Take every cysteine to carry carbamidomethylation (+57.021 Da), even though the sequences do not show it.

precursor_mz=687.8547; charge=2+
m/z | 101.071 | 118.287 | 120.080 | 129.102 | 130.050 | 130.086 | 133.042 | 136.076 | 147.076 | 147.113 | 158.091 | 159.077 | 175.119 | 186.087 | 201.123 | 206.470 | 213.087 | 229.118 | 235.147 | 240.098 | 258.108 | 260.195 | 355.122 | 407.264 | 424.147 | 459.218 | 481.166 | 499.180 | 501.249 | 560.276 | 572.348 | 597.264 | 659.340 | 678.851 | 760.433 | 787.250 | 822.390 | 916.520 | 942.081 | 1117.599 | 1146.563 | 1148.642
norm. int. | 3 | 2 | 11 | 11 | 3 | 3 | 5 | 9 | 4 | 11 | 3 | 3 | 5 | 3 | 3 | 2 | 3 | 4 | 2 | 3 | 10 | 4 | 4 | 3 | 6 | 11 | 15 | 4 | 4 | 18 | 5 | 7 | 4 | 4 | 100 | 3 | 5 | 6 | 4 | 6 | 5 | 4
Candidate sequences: {"QENSGVPQGAFLK": 0.99}
Mods: none; Theoretical neutral mass: 1373.6939 Da; Matched intensity: 60%; Bond coverage: 6 of 12; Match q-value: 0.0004; Measured neutral mass: 1373.695 Da
Fragment annotation: 147.113 is y1 | 260.195 is y2 | 407.264 is y3 | 760.433 is y7 | 916.520 is y9 | 1117.599 is y11 | 258.108 is b2 | 129.102 is y1-H2O | 130.086 is y1-NH3 | 240.098 is b2-H2O | 355.122 is b3-NH3 | 499.180 is b5-NH3 | 597.264 is b6-H2O | 101.071 is a1 | 678.851 is precursor-H2O²⁺ | 158.091 is int(QG-CO) | 186.087 is int(QG) | 120.080 is imm(F)

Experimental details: Taxon: Paramecium tetraurelia. Proteins were subjected to digestion with trypsin. Tandem mass spectra were obtained on timsTOF Pro 2.